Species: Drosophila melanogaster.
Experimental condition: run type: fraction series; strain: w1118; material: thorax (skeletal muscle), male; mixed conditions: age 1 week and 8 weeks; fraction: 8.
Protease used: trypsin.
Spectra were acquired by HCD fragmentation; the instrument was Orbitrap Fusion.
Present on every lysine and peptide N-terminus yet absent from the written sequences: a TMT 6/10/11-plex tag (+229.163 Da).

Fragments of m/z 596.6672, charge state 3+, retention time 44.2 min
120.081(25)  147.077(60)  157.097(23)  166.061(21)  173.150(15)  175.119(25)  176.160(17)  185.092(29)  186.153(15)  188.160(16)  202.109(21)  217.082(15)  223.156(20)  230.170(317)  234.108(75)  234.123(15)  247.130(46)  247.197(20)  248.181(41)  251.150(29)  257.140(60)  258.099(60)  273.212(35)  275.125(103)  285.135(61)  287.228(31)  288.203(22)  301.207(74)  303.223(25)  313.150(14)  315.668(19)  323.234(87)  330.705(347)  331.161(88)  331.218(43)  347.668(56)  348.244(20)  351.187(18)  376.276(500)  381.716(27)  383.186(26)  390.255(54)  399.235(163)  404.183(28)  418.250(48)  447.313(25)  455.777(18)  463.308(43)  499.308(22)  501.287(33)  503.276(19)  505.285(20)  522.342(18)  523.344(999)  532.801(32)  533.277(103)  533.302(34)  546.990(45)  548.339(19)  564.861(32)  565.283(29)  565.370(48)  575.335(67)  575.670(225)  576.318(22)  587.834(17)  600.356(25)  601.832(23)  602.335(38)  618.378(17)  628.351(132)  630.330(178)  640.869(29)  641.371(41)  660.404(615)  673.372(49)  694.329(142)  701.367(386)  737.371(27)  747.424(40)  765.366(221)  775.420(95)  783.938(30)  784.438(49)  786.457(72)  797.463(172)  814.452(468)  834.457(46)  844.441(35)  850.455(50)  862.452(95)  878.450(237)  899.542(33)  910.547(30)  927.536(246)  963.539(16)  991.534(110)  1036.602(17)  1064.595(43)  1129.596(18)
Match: TSM[Oxidation]EALIHHFK
Match probability: 99%
Next best: -
Modified residues: oxidation on M3
Molecular formula: C75[13C]8H132N18[15N]2O21S
Monoisotopic mass: 1786.9806 Da
Precursor mass error: -0.4 ppm
Share of listed intensity explained: 69%
Backbone bonds with an ion: 10 of 10
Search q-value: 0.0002
Protein match: Complex I-49kD (ND-49, Q9V4E0)
Location: 378-388
Protein's organism: Drosophila melanogaster
Measured neutral mass: 1786.980 Da
Peak assignments: 120.081 [imm F], 223.156 [internal IH-CO], 230.170 [tag ion], 247.130 [internal HH-CO], 251.150 [internal IH], 257.140 [internal HF-CO], 275.125 [internal HH], 285.135 [internal HF], 303.223 [a1], 330.705 [y3^2], 331.218 [b1], 376.276 [y1], 390.255 [a2], 399.235 [y4^2], 418.250 [b2], 455.777 [y5^2], 501.287 [b3-CH4SO], 523.344 [y2], 565.283 [b3], 575.335 [prec-CH4SO^3], 630.330 [b4-CH4SO], 660.404 [y3], 694.329 [b4], 701.367 [b5-CH4SO], 737.371 [a5], 765.366 [b5], 797.463 [y4], 814.452 [b6-CH4SO], 850.455 [a6], 878.450 [b6], 910.547 [y5], 927.536 [b7-CH4SO], 963.539 [a7], 991.534 [b7], 1064.595 [b8-CH4SO]